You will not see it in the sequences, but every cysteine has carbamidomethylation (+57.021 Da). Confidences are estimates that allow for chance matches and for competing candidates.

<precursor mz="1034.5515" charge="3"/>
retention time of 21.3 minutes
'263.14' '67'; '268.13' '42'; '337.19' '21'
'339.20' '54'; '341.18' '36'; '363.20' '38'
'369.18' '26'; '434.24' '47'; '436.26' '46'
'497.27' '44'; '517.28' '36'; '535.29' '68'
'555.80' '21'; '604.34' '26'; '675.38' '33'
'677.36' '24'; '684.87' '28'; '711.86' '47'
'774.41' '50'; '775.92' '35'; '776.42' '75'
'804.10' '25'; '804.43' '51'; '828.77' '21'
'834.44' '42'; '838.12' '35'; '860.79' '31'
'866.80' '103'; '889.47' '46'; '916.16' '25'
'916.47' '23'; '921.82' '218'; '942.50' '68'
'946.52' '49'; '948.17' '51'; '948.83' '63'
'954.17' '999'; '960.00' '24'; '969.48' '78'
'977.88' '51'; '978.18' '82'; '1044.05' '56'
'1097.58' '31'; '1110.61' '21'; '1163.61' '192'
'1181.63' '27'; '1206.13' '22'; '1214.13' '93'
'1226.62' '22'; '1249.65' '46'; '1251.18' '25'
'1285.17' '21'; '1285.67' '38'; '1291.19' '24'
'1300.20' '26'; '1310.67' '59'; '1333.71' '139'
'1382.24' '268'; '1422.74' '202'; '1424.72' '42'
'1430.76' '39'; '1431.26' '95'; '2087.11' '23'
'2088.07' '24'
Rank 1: VAAPPPAATPAAPAPAAEKPVEKPGHQVTSPF
P(correct): 90%
Lower-ranked matches: none found
Modifications: none
Chemical formula: C142H221N37O41
Calculated mass: 3100.6346 Da
Backbone bonds with an ion: 15 of 31
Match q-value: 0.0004
Protein match: Biotin carboxyl carrier protein of acetyl-CoA carboxylase (accB, Q1D0B8)
Location: 97-128
Cleavage: one end was not made by the enzyme
Residues whose order the peaks leave open: V1-A3, P10-A12, P13-A14, P15-E18, P20-V21, P24-S30, P31-F32
Ions assigned: 263.14 -> y2, 969.48 -> y9, 1097.58 -> y10, 1226.62 -> y11, 1422.74 -> y13, 711.86 -> y13^2, 775.92 -> y14^2, 960.00 -> y18^2, 2087.11 -> y20, 1044.05 -> y20^2, 1163.61 -> y23^2, 1214.13 -> y24^2, 1249.65 -> y25^2, 1285.17 -> y26^2, 1333.71 -> y27^2, 1382.24 -> y28^2, 1430.76 -> y29^2, 954.17 -> y29^3, 339.20 -> b4, 436.26 -> b5, 604.34 -> b7, 675.38 -> b8, 776.42 -> b9, 337.19 -> int AAPP, 341.18 -> int PAAT, 363.20 -> int APPP, 369.18 -> int PAAE, 434.24 -> int PPPAA, 497.27 -> int PAAEK, 535.29 -> int PPPAAT, 1285.67 -> y26^2 13C, 1431.26 -> y29^2 13C

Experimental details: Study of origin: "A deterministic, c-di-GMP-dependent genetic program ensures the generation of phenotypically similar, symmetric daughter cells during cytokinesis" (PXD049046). Species of origin: Myxococcus xanthus. Sample conditions: material: cells; treatment: biotin 100 µM and cephalexin 35 µg/ml; time: 4 h; medium: 1% CTT liquid medium; extract: streptavidin enrichment of biotinylated proteins, on-bead tryptic digest. Proteins were digested with trypsin. Note that the data were acquired on Orbitrap Exploris 480 with HCD fragmentation.